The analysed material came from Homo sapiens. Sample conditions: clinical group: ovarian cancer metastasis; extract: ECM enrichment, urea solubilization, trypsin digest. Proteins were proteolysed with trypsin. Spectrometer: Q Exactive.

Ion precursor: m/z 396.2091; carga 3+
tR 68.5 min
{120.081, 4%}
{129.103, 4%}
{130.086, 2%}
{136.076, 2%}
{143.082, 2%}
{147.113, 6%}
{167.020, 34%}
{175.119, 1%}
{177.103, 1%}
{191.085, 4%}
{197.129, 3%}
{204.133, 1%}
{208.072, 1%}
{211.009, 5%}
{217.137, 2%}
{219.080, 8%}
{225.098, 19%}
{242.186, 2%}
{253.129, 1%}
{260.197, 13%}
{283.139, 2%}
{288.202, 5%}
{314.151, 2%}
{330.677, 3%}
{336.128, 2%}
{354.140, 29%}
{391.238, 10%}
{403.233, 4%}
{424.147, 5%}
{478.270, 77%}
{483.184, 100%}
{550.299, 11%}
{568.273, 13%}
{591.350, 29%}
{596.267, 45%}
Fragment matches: 147.113 y1 +K | 260.197 y2 +L | 391.238 y3 +M | 478.270 y4 +S | 591.350 y5 +L | 550.299 y9^2 | 225.098 b2 +SH | 354.140 b3 +E | 483.184 b4 +E | 596.267 b5 +I | 129.103 y1-H2O | 130.086 y1-NH3 | 242.186 y2-H2O | 336.128 b3-H2O | 568.273 a5 | 191.085 internal SM-CO | 219.080 internal SM
Top candidate: SHEEILSMLK
Confidence: 99%
Close rivals: none found
Modified residues: none
Elemental formula: C51H87N13O17S
Precursor error: -0.7 ppm
Explained intensity: 83%
Bonds covered: 9 of 9
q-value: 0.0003
Taxon: Homo sapiens
Neutral mass: 1185.605 Da
Specificity: one end was not made by the enzyme